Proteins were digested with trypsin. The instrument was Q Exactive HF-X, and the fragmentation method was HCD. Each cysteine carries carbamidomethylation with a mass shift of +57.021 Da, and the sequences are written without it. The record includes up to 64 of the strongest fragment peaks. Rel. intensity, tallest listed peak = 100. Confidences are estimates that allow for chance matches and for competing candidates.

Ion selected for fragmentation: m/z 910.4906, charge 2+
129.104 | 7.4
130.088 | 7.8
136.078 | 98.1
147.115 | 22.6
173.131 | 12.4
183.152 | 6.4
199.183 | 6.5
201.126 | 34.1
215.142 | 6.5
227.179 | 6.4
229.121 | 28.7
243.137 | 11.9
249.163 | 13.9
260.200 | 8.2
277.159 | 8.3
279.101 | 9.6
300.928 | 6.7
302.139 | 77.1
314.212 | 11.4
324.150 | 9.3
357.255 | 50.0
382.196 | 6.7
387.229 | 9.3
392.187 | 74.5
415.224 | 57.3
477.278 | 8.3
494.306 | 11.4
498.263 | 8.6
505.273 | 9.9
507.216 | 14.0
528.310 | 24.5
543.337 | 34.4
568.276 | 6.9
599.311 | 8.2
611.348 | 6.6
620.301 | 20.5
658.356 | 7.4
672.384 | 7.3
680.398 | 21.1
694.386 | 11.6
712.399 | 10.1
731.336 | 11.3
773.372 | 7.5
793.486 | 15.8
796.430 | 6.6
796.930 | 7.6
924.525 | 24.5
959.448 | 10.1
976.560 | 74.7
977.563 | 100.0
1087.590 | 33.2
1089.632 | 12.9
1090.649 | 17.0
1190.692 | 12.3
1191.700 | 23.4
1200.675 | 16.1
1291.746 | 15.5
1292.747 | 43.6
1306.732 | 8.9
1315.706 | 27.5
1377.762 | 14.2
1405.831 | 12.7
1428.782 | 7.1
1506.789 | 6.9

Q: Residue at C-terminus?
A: Lysine (K)

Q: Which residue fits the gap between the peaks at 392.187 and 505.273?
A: The match is leucine or isoleucine (L/I): gap 113.086, residue mass 113.084.

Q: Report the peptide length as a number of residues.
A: 14 amino acid residues.

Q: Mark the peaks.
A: 129.10 y1-H2O | 130.09 y1-NH3 | 136.08 immonium Y | 147.12 y1 | 201.13 a2 | 229.12 b2 | 249.16 YL-CO internal | 260.20 y2 | 277.16 YL internal | 279.10 DY internal | 324.15 HW internal | 357.26 y3 | 382.20 MIH internal | 392.19 b3 | 477.28 a4 | 505.27 b4 | 507.22 DYLD internal | 543.34 y4 | 568.28 MIHW internal | 620.30 b5 | 658.36 y10++ | 680.40 y5 | 793.49 y6 | 796.43 y12++ | 796.93 y12++ 13C | 924.53 y7 | 1087.59 y8 | 1200.68 y9 | 1315.71 y10 | 1428.78 y11

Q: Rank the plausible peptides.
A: LDYLDLYMIHWPIK - 99%
Another precursor seems to contribute: SDVLITTIPSFNLLSAK/2 at m/z 910.03, with 302.14 b3 | 415.22 b4 | 528.31 b5 | 976.56 y9 | 1190.69 y11 | 1291.75 y12